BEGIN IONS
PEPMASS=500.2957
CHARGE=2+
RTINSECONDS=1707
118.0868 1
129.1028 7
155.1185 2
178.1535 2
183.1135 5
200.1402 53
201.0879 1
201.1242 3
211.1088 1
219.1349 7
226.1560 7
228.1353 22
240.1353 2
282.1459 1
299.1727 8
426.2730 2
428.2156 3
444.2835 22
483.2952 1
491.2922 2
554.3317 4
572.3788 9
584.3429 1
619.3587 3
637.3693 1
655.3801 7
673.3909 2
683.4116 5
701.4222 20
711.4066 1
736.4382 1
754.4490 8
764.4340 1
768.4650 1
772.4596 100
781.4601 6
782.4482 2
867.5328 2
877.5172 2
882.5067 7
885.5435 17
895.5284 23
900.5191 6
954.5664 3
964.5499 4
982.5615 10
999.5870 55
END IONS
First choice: NLAEKPKTV
Est. probability: 0.99
Lower-ranked matches: none close
Molecular formula: C44H78N12O14; Calculated mass: 998.5760 Da; Error: +0.8 ppm; Explained intensity: 81%; Source protein: Proteasome adapter and scaffold protein ECM29 (ECPAS, Q5VYK3); Residues: 162-170; Stretches of unproven order: P6-K7
Assigned peaks: 118.09 [y(1)]; 200.14 [a(2)]; 201.09 [int. AE]; 201.12 [y(2)-H2O]; 211.11 [b(2)-NH3]; 219.13 [y(2)]; 226.16 [int. KP]; 228.14 [b(2)]; 282.15 [b(3)-NH3]; 299.17 [b(3)]; 426.27 [y(4)-H2O]; 428.22 [b(4)]; 444.28 [y(4)]; 483.30 [int. EKPK]; 491.29 [precursor-H2O++]; 572.38 [y(5)]; 683.41 [y(6)-H2O]; 701.42 [y(6)]; 754.45 [y(7)-H2O]; 764.43 [b(7)-NH3]; 772.46 [y(7)]; 781.46 [b(7)]; 867.53 [y(8)-H2O]; 882.51 [b(8)]; 885.54 [y(8)]; 999.59 [precursor]

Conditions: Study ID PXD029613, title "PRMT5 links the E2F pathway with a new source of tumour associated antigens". Biological source: Homo sapiens. Experimental condition: strain: HCT116; material: colon cancer cells. Protease: none. The data come from Orbitrap Fusion Lumos.